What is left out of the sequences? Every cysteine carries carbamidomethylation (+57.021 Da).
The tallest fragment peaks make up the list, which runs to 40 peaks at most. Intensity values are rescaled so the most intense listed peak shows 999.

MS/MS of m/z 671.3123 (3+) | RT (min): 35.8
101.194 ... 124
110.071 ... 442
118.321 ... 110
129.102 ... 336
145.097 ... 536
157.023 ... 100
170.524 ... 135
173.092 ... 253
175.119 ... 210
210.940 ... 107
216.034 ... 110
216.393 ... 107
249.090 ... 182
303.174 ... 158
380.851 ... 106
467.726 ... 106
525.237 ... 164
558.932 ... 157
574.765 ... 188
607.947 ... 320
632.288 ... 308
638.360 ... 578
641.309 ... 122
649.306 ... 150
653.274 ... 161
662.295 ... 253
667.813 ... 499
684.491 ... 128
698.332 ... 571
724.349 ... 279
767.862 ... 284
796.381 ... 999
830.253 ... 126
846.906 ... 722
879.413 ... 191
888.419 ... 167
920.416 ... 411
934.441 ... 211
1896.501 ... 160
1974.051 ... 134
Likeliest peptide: TAM(ox)TGSLADVDHVGHNSQR (prob. 0.99)
Calculated monoisotopic mass: 2010.9178 Da; Cleavages seen: 13 of 18; Observed mass: 2010.915 Da
What each peak is:
y(15)^2 796.38
y(16)^2 846.91
y(6) 698.33
a(2) 145.10
y(12)^2 667.81
immonium H 110.07
y(17)^2 920.42
y(11)^2 632.29
y(14)^2 767.86
y(13)^2 724.35
b(2) 173.09
y(8) 934.44
y(1) 175.12
int(M(ox)T) 249.09
y(17)-CH4SO^2 888.42
y(9)^2 525.24
y(2) 303.17
y(5) 641.31
y(8)^2 467.73

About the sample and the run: The biological source of the sample is Marchantia polymorpha. Digested with trypsin. Instrument and fragmentation method: Q Exactive Plus, HCD.